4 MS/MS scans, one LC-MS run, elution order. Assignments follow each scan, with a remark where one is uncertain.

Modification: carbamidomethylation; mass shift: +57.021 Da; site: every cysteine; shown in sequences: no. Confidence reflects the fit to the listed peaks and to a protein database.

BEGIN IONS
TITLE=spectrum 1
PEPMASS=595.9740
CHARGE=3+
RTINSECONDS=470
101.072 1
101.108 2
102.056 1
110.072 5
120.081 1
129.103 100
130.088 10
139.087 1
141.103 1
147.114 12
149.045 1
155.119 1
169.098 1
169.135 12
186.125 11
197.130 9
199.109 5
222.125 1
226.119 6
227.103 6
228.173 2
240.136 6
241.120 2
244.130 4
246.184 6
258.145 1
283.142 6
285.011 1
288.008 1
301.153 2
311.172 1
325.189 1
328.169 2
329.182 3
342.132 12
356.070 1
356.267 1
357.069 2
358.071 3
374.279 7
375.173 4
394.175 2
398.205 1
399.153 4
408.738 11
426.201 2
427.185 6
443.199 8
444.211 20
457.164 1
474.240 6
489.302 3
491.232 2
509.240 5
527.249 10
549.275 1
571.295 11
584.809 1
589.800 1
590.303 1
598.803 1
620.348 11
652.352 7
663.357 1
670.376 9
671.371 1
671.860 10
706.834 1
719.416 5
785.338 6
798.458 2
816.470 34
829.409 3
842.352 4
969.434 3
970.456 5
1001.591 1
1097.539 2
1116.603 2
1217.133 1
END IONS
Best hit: KEADPEDGKPVMDKVK
Match probability: 99%
Mass error: +1.3 ppm
Explained intensity: 74%
Bond coverage: 14 of 15
Protein's organism: Homo sapiens
Annotation: y1-18 = 129.103, y7 = 816.470, b4 = 444.211, DPE internal = 342.132, y1 = 147.114, y5 = 620.348, y7(2+) = 408.738, PVMDK internal = 571.295, y12(2+) = 671.860, y1-17 = 130.088, PEDGK internal = 527.249, PVMD internal = 443.199, y3 = 374.279, b4-17 = 427.185, b7 = 785.338, b2-18 = 240.136, y2 = 246.184, VMDK internal = 474.240, y6 = 719.416, b9 = 970.456, b8 = 842.352, MDK internal = 375.173, PEDG internal = 399.153, b3 = 329.182, y15(2+) = 829.409, y4 = 489.302, DGK internal = 301.153, b2-17 = 241.120, a1 = 101.108, b4-18 = 426.201, PVM internal = 328.169, y7-18 = 798.458, y2-18 = 228.173, y10 = 1116.603, immonium E = 102.056, p-17(3+) = 590.303, DGKP internal = 398.205, y12-17(2+) = 663.357, b2 = 258.145, b13(2+) = 706.834, y3-18 = 356.267, b3-18 = 311.172, y9 = 1001.591

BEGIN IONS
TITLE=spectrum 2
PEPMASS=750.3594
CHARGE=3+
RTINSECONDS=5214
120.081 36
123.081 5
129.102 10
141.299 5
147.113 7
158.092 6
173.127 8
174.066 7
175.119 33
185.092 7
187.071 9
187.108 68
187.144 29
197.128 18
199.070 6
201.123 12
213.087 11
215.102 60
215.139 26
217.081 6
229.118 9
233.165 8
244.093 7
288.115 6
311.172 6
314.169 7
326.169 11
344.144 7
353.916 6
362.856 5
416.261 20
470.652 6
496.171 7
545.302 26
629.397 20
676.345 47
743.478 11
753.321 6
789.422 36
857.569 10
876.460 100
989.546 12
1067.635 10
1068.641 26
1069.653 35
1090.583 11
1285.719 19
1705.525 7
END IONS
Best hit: DVVEN(deam)GETADQTLSLMEQLR
Match probability: 80%
Could also be: DVVENGETADQ(deam)TLSLMEQLR (confidence 15%)
Protein's organism: Homo sapiens
Annotation (best match): y7 = 876.460, a2 = 187.108, b2 = 215.102, y5 = 676.345, y6 = 789.422, y1 = 175.119, TL-28 internal = 187.144, TL internal = 215.139, y4 = 545.302, y3 = 416.261, TL-18 internal = 197.128, LS internal = 201.123, y8 = 989.546, y9 = 1090.583, GE internal = 187.071, VE internal = 229.118, LS-28 internal = 173.127, DQ internal = 244.093, VEN(deam) internal = 344.144, b3 = 314.169, y1-17 = 158.092

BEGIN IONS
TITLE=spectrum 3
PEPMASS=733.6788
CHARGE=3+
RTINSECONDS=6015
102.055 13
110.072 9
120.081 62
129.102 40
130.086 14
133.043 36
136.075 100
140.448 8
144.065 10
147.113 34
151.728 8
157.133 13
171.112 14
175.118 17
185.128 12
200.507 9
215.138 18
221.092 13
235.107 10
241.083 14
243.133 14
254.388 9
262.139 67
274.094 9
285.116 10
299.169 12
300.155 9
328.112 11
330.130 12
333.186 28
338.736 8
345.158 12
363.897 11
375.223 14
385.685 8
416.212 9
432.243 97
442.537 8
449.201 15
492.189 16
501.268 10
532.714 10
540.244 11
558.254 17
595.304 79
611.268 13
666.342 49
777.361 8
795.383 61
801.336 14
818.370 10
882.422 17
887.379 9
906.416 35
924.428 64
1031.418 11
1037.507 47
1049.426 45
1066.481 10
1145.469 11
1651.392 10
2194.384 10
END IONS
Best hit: N(deam)GTGINPYCALIEEAYGLDK
Match probability: 90%
Could also be: NGTGIN(deam)PYCALIEEAYGLDK (confidence 10%)
Mass error: -2.5 ppm
Explained intensity: 73%
Bond coverage: 12 of 19
Protein's organism: Homo sapiens
Annotation (best match): immonium Y = 136.075, y4 = 432.243, y5 = 595.304, y2 = 262.139, y8 = 924.428, y7 = 795.383, y6 = 666.342, y9 = 1037.507, b10 = 1049.426, y1-18 = 129.102, immonium C(cam) = 133.043, y8-18 = 906.416, y1 = 147.113, IE-28 internal = 215.138, b6 = 558.254, PYCA internal = 492.189, YGLD internal = 449.201, y1-17 = 130.086, y3 = 375.223, IE internal = 243.133, b8-17 = 801.336, GI internal = 171.112, AL-28 internal = 157.133, YG internal = 221.092, immonium E = 102.055, CAL internal = 345.158, AL internal = 185.128, EEA internal = 330.130, b10-18 = 1031.418, b6-18 = 540.244, AY internal = 235.107, b8 = 818.370

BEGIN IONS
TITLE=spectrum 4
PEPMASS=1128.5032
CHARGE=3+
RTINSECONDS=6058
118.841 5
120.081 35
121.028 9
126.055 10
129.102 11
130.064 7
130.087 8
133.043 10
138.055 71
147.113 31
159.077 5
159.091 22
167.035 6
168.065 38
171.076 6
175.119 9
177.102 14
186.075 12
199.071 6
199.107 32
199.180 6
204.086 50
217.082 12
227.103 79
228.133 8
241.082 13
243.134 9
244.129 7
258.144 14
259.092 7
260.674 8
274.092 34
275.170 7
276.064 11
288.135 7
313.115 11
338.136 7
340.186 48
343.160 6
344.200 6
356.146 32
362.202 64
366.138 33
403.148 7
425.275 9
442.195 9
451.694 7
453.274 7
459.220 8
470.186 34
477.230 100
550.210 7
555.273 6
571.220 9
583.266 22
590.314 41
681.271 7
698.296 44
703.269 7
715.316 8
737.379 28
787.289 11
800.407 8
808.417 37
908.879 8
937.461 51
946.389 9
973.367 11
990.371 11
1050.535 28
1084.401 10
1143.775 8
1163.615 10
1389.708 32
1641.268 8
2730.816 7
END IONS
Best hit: GFTDADNTWEPEENLDCPELIEAFLN(deam)SQK
Match probability: 90%
Mass error: +1.6 ppm
Explained intensity: 53%
Bond coverage: 11 of 28
Protein's organism: Homo sapiens
Annotation: y4 = 477.230, y3 = 362.202, y8 = 937.461, PEL internal = 340.186, PEENLD internal = 698.296, y5 = 590.314, y7 = 808.417, immonium F = 120.081, PEEN internal = 470.186, y12 = 1389.708, EPE internal = 356.146, y1 = 147.113, y9 = 1050.535, y6 = 737.379, PEENL internal = 583.266, immonium W = 159.091, y2-17 = 258.144, a2 = 177.102, y1-18 = 129.102, immonium C(cam) = 133.043, y10 = 1163.615, y1-17 = 130.087, y4-18 = 459.220, b7-18 = 703.269, y2 = 275.170, b3-18 = 288.135, EPE-18 internal = 338.136, NLD internal = 343.160

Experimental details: organism=Homo sapiens. The peptides come from proteins digested with trypsin. The method of fragmentation was HCD.